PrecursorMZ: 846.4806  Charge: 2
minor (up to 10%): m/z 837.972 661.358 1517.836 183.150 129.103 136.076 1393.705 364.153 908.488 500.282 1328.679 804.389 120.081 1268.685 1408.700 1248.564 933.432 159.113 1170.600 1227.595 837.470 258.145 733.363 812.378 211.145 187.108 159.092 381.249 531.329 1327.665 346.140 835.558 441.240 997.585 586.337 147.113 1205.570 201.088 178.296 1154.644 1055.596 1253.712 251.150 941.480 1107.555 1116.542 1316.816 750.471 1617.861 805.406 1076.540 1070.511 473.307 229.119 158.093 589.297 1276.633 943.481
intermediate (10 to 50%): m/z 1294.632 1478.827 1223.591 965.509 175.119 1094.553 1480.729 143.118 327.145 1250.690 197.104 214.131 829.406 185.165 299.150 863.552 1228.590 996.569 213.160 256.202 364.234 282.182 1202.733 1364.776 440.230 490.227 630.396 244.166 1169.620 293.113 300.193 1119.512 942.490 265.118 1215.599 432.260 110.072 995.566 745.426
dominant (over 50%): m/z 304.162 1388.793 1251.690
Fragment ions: y1 +R (175.119), y2 +E (304.162), y4 +AN[Deamidated] (490.227), y7 +PLE (829.406), y8 +L (942.490), y10 +NL (1169.620), y11 +V (1268.685), y13 +PI (1478.827), b2 +GR (214.131), b7 (750.471), b8 +L (863.552), b11 +PLE (1202.733), b13 +AN[Deamidated] (1388.793), b14 +E (1517.836), y1-NH3 (158.093), y7-NH3 (812.378), b2-NH3 (197.104), a8 (835.558), precursor-H2O²⁺ (837.470), precursor-NH3²⁺ (837.972)
Best match: GRPIVNLLPLEAN[Deamidated]ER
Chance of being right: 99%
Modified residues: deamidation on N13 | Monoisotopic mass: 1690.9366 Da | Share of listed intensity explained: 33% | Cleavages seen: 8 of 14 | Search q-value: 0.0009 | Order taken from the database: G1-R2, P3-I4, N6-L7, P9-E11, A12-N13

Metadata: Proteins were digested with trypsin. Spectra were acquired by HCD fragmentation; the instrument was Orbitrap Fusion Lumos.